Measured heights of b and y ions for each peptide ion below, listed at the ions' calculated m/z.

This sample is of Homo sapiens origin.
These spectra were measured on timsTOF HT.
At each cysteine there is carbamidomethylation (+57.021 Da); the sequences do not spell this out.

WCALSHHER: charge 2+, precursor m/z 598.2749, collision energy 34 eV
{304.162, 17%} = y2
{347.117, 21%} = b2
{418.154, 38%} = b3
{441.220, 37%} = y3
{531.238, 16%} = b4
{578.279, 29%} = y4
{618.270, 13%} = b5
{665.311, 100%} = y5
{755.329, 16%} = b6
{778.395, 80%} = y6
{849.433, 53%} = y7
{892.388, 5%} = b7
{1009.463, 33%} = y8
{1021.431, 9%} = b8

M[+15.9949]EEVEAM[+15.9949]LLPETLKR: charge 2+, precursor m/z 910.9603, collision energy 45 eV
{277.085, 10%} = b2
{303.214, 15%} = y2
{406.128, 34%} = b3
{416.298, 12%} = y3
{505.196, 18%} = b4
{517.346, 10%} = y4
{634.239, 6%} = b5
{646.388, 12%} = y5
{705.276, 11%} = b6
{743.441, 100%} = y6
{852.311, 8%} = b7
{856.525, 36%} = y7
{965.395, 9%} = b8
{969.609, 25%} = y8
{1078.479, 10%} = b9
{1116.645, 8%} = y9
{1187.682, 15%} = y10
{1316.724, 10%} = y11
{1415.793, 13%} = y12
{1544.835, 10%} = y13
{1673.878, 7%} = y14

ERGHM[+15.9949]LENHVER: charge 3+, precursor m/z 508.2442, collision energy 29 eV
{370.679, 90%} = b6++
{403.230, 23%} = y3
{480.231, 70%} = b4
{560.751, 100%} = b9++
{654.332, 47%} = y5
{896.458, 63%} = y7

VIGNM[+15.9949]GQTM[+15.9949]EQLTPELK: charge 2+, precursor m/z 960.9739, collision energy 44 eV
{384.224, 51%} = b4
{486.292, 77%} = y4
{531.260, 33%} = b5
{587.340, 100%} = y5
{700.424, 45%} = y6
{716.340, 28%} = b7
{828.483, 43%} = y7
{957.525, 27%} = y8
{964.423, 46%} = b9
{1093.465, 25%} = b10
{1104.561, 33%} = y9
{1205.608, 36%} = y10
{1221.524, 27%} = b11
{1390.688, 52%} = y12
{1435.656, 25%} = b13

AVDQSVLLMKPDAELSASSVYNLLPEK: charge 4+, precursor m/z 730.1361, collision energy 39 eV
{373.208, 100%} = y3
{501.230, 59%} = b5
{599.376, 88%} = y5
{713.383, 59%} = b7
{876.483, 31%} = y7

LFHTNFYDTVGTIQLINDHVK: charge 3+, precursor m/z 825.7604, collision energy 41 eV
{383.240, 16%} = y3
{398.219, 36%} = b3
{462.224, 23%} = b7++
{483.772, 59%} = y8++
{498.267, 19%} = y4
{519.738, 39%} = b8++
{540.314, 29%} = y9++
{570.261, 40%} = b9++
{590.838, 27%} = y10++
{612.310, 39%} = y5
{613.309, 24%} = b5
{619.349, 18%} = y11++
{648.306, 36%} = b11++
{725.394, 35%} = y6
{760.378, 17%} = b6
{838.478, 100%} = y7
{923.441, 33%} = b7
{966.537, 83%} = y8
{989.507, 29%} = b17++
{1038.468, 27%} = b8
{1079.621, 19%} = y9
{1139.516, 22%} = b9
{1165.084, 54%} = b20++
{1180.668, 14%} = y10
{1237.690, 15%} = y11
{1238.584, 24%} = b10
{1295.605, 20%} = b11